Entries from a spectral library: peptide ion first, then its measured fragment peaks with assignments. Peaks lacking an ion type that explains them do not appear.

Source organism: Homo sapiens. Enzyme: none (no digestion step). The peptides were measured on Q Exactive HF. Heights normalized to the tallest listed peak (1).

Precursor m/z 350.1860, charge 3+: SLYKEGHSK
```
(173.129, 1.000) a_2
(129.102, 0.576) y_1-H2O
(136.076, 0.421) imm(Y)
(557.268, 0.357) y_5
(86.097, 0.271) imm(L/I)
(84.081, 0.262) imm(K-NH3)
(685.361, 0.171) y_6
(539.257, 0.148) y_5-H2O
(234.145, 0.091) y_2
(428.225, 0.077) y_4
(201.123, 0.069) b_2
(292.166, 0.059) int YK
(110.072, 0.058) imm(H)
(130.086, 0.043) y_1-NH3
(324.131, 0.042) int EGH
(411.163, 0.042) int EGHS
(371.204, 0.037) y_3
(147.113, 0.035) y_1
(424.718, 0.034) y_7++
(452.225, 0.028) int KEGH
(225.099, 0.027) int HS
(195.088, 0.027) int GH
(668.333, 0.026) y_6-NH3
(667.350, 0.023) y_6-H2O
(216.134, 0.020) y_2-H2O
(410.215, 0.019) y_4-H2O
(306.120, 0.017) int EGH-H2O
(343.185, 0.017) y_6++
(421.208, 0.015) int YKE
(282.120, 0.015) int GHS
```
Estimated confidence: high, 99%

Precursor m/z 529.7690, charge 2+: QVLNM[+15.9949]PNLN
```
(86.097, 1.000) imm(L/I)
(133.061, 0.636) y_1
(585.271, 0.218) b_5-NH3
(602.298, 0.184) b_5
(87.056, 0.181) imm(N)
(457.242, 0.159) y_4
(584.288, 0.157) b_5-H2O
(200.140, 0.155) a_2
(246.145, 0.130) y_2
(228.135, 0.123) b_2
(440.214, 0.120) y_4-NH3
(84.045, 0.113) imm(Q-NH3)
(375.170, 0.091) int LNM[+15.9949]
(262.086, 0.079) int NM[+15.9949]
(813.394, 0.068) b_7
(101.072, 0.067) a_1
(325.188, 0.066) int PNL
(210.125, 0.056) b_2-H2O
(699.352, 0.054) b_6
(211.108, 0.052) b_2-NH3
(229.118, 0.052) y_2-NH3
(795.383, 0.051) b_7-H2O
(437.253, 0.051) b_4-H2O
(359.138, 0.046) int NM[+15.9949]P
(455.263, 0.040) b_4
(438.234, 0.038) b_4-NH3
```
Estimated confidence: high, 99%

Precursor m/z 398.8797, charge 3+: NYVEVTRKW
```
(818.452, 1.000) y_6
(689.410, 0.605) y_5
(136.076, 0.544) imm(Y)
(800.441, 0.501) y_6-H2O
(159.092, 0.479) imm(W)
(250.119, 0.462) a_2
(590.341, 0.392) y_4
(87.056, 0.266) a_1
(917.520, 0.197) y_7
(205.097, 0.144) y_1
(261.088, 0.081) b_2-NH3
(278.113, 0.078) b_2
(485.318, 0.051) int VTRK
(386.251, 0.049) int TRK
(345.210, 0.043) y_5++
(295.675, 0.039) y_4++
```
Estimated confidence: high, 99%

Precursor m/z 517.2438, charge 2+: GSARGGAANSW
```
(742.359, 1.000) b_9
(628.317, 0.777) b_8
(205.097, 0.767) y_1
(159.092, 0.728) imm(W)
(292.129, 0.702) y_2
(829.386, 0.696) b_10
(801.395, 0.486) a_10
(557.278, 0.325) b_7
(600.322, 0.304) a_8
(87.056, 0.251) imm(N)
(811.383, 0.172) b_10-H2O
(714.360, 0.162) a_9
(372.199, 0.119) b_4
(486.240, 0.115) b_6
(388.163, 0.094) y_3-H2O
(145.061, 0.077) b_2
```
Estimated confidence: high, 99%